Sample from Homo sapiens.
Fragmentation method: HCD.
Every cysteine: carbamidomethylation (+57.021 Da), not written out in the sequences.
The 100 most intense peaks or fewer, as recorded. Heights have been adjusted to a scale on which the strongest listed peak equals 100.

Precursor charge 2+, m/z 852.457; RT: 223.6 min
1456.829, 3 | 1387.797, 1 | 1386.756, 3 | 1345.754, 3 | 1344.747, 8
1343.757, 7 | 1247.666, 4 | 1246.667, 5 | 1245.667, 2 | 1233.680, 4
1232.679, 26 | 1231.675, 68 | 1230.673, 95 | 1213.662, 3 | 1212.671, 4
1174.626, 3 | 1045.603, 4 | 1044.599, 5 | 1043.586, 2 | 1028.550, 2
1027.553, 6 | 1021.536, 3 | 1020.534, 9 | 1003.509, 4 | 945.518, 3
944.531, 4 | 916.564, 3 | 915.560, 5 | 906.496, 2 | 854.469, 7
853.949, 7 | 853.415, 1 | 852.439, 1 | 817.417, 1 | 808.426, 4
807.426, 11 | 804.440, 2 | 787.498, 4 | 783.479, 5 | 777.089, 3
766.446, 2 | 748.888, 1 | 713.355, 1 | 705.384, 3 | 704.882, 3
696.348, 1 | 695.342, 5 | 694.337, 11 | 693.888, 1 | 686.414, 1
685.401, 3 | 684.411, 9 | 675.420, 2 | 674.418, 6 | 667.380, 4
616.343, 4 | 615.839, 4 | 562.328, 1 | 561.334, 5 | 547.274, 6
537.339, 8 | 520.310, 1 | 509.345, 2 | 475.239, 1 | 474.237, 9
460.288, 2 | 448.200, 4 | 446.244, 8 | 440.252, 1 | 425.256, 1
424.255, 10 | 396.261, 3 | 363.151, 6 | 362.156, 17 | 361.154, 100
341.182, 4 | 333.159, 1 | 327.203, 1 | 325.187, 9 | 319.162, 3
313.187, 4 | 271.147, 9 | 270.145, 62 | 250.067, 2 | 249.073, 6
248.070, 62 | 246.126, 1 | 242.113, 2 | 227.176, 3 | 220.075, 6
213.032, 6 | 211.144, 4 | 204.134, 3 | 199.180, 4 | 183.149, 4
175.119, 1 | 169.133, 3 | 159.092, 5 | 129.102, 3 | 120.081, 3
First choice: SCLIPLNVLFVEDGK - near certain
Modifications: only the fixed ones; Molecular formula: C77H126N18O23S; Intensity explained: 69%; Bonds covered: 11 of 14; Protein: AP-2 complex subunit beta (AP2B1, P63010); Location: 817-831; Residues whose order the peaks leave open: S1-C2, P5-L6, G14-K15
Interpreted peaks: 120.081 [Imm-F], 129.102 [y1-H2O], 183.149 [int IP-CO], 199.180 [int LI-CO], 204.134 [y2], 211.144 [int IP], 220.075 [a2], 227.176 [int LI], 248.070 [b2], 249.073 [b2 isotope], 319.162 [y3], 325.187 [int PLN], 327.203 [int LNV], 333.159 [a3], 361.154 [b3], 362.156 [b3 isotope], 424.255 [int PLNV], 425.256 [int PLNV isotope], 446.244 [a4], 448.200 [y4], 474.237 [b4], 475.239 [b4 isotope], 537.339 [int PLNVL], 547.274 [y5], 615.839 [y11++], 616.343 [y11++ isotope], 684.411 [int PLNVLF], 694.337 [y6], 695.342 [y6 isotope], 696.348 [y6 2nd isotope], 807.426 [y7], 808.426 [y7 isotope], 906.496 [y8], 1003.509 [y9-NH3], 1020.534 [y9], 1021.536 [y9 isotope], 1212.671 [y11-H2O], 1230.673 [y11], 1231.675 [y11 isotope], 1232.679 [y11 2nd isotope], 1233.680 [y11 3rd isotope], 1343.757 [y12], 1456.829 [y13]